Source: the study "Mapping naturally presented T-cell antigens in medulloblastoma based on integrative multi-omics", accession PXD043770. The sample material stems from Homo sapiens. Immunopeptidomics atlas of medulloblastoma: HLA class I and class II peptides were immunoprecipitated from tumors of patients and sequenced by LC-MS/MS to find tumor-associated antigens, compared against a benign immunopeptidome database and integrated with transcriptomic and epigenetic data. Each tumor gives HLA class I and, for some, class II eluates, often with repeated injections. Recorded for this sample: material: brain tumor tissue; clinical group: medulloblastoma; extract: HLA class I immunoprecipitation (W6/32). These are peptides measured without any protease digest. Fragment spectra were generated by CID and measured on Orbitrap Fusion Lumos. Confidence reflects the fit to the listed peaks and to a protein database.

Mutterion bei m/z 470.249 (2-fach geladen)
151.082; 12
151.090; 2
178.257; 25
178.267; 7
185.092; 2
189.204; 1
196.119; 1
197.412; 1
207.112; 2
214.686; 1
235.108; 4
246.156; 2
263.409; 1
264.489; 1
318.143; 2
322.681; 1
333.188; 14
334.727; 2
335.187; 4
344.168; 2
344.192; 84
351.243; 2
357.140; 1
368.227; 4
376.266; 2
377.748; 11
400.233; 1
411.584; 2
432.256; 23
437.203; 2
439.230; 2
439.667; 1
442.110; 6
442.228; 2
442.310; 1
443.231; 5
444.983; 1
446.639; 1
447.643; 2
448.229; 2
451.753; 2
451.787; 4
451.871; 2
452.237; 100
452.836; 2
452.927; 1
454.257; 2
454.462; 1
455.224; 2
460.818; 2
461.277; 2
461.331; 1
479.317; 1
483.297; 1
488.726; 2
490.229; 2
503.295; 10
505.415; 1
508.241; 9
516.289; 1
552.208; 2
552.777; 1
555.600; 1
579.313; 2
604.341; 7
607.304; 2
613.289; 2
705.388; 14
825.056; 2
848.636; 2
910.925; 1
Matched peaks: y2 = 246.156, y3 = 333.188, y4 = 432.256, y5 = 503.295, y6 = 604.341, y7 = 705.388, b2 = 235.108, b4 = 437.203, b5 = 508.241, b6 = 607.304, y7-H2O++ = 344.192, b3-H2O = 318.143, b5-H2O = 490.229, a2 = 207.112, a6 = 579.313
Top hit: FSTTAVSAR (near certain)
Modifications: none
Elemental formula: C40H66N12O14
Intensity explained: 42%
Bonds covered: 6 of 8
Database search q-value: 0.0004
Protein match: Syntaxin-binding protein 1 (STXBP1, P61764)
Location: 510-518
Observed mass: 938.483 Da
Residues the ladder does not order: F1-S2, A8-R9